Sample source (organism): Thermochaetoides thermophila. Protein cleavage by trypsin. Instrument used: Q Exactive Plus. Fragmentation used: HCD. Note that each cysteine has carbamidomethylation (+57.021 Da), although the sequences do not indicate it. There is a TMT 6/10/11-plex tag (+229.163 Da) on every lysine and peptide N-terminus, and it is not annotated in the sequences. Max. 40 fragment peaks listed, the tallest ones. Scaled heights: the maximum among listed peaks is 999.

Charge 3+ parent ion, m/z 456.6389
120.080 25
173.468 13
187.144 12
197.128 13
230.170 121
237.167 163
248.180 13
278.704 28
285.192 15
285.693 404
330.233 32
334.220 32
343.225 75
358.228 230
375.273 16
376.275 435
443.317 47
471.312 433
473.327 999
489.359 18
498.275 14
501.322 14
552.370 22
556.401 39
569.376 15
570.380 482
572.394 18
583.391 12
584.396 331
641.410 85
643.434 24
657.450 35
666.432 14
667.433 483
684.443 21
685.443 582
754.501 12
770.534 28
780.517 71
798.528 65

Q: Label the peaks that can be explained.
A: 230.170 [intact tag], 237.167 [y2^2+], 285.693 [y3^2+], 330.233 [a1], 358.228 [b1], 376.275 [y1], 443.317 [a2], 471.312 [b2], 473.327 [y2], 552.370 [y3-H2O], 556.401 [a3], 570.380 [y3], 584.396 [b3], 657.450 [a4], 666.432 [y4-NH3], 667.433 [b4-H2O], 685.443 [b4], 770.534 [a5], 780.517 [b5-H2O], 798.528 [b5]

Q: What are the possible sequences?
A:
1) QLITIPPK	near certain

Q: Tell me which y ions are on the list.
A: y1, y2 and y3.

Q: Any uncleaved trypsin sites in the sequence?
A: Count: 0.

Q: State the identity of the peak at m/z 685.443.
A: At m/z 685.443: b4, corresponding to the first 4 residues (QLIT), charge 1+.